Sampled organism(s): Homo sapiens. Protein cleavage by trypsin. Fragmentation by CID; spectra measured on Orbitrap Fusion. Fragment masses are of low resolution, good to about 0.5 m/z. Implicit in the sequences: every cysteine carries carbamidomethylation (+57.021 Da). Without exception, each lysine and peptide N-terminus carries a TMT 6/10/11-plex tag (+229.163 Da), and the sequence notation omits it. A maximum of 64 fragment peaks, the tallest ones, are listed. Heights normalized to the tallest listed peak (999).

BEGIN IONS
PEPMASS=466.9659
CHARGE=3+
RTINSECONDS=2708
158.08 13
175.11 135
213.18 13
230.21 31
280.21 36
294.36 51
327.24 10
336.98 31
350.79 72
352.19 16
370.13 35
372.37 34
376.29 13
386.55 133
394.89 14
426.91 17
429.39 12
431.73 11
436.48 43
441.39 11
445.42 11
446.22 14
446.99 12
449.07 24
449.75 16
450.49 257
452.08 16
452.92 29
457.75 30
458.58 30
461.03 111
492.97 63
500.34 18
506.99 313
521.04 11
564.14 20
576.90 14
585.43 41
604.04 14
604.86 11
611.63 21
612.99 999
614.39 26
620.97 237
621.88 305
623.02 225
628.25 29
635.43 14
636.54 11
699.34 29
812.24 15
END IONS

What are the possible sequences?
KLAQLPDR
Estimated probability: 99%

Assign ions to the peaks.
175.11 -> y1 | 628.25 -> y5 | 699.34 -> y6 | 294.36 -> b1++ | 386.55 -> b3++ | 450.49 -> b4++ | 506.99 -> b5++ | 612.99 -> b7++ | 370.13 -> y3-NH3 | 461.03 -> prec-H2O+++

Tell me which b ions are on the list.
b1, b3, b4, b5 and b7.

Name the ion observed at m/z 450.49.
m/z: 450.49 | Ion: b4++ | Description: the first 4 residues (KLAQ), charge 2+

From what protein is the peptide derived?
Vesicle-trafficking protein SEC22a (SEC22A, Q96IW7), residues 43 to 50.